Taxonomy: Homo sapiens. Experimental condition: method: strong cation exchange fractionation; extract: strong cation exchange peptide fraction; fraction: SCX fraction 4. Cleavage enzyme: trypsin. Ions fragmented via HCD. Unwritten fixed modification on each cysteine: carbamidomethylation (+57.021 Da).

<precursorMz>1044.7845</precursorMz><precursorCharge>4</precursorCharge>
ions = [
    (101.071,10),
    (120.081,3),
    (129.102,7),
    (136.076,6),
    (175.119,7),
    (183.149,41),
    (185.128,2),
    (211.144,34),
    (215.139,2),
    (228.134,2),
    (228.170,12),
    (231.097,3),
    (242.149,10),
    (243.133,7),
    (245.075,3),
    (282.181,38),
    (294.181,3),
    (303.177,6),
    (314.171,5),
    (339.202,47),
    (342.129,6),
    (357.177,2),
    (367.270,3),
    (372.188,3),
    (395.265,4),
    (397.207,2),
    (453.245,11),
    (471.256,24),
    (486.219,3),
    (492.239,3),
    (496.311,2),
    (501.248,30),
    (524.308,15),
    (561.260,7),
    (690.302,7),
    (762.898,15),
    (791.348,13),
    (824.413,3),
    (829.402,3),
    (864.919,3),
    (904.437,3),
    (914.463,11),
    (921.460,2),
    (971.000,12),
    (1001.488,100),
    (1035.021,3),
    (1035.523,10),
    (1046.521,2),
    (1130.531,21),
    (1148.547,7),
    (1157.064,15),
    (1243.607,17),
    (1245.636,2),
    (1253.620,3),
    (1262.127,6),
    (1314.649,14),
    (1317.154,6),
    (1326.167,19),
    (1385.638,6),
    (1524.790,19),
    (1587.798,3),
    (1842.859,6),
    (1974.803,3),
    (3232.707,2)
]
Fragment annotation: 175.119: y1+, 303.177: y2+, 561.260: y4+, 690.302: y5+, 791.348: y6+, 904.437: y7+, 1001.488: y8+, 501.248: y8++, 1130.531: y9+, 1243.607: y10+, 1314.649: y11+, 1524.790: y13+, 762.898: y13++, 372.188: b3+, 471.256: b4+, 829.402: b14++, 864.919: b15++, 914.463: b16++, 971.000: b17++, 1035.021: b18++, 1157.064: b20++, 1262.127: b22++, 1326.167: b23++, 1587.798: b28++, 492.239: y8-H2O++, 453.245: b4-H2O+, 921.460: b8-H2O+, 1148.547: b20-NH3++, 1253.620: b22-NH3++, 1317.154: b23-H2O++, 183.149: internal PL-CO, 185.128: internal LA, 211.144: internal PL, 215.139: internal LT, 228.170: internal KV, 231.097: internal TE, 242.149: internal LQ, 243.133: internal EL, 245.075: internal DE, 282.181: internal PLA, 314.171: internal ALE, 339.202: internal PLQ, 342.129: internal DEP, 357.177: internal LQD, 395.265: internal PLAL, 486.219: internal ELQD, 524.308: internal PLALE, 101.071: imm(Q), 120.081: imm(F), 1035.523: b18++ M+1
Candidate: ENKVPEELQDKEFAAVLQDEPLQPLALEPLTEEEQR picked at isotope +1
Probability correct: 90%
Next best: none
Protein: GRB10-interacting GYF protein 1 (GIGYF1, O75420) | Organism: Homo sapiens | Neutral mass: 4175.109 Da (M+1 peak) | Order not shown by the fragments: E1-K3, P5-A14, D19-E20, P21-L22, P24-L25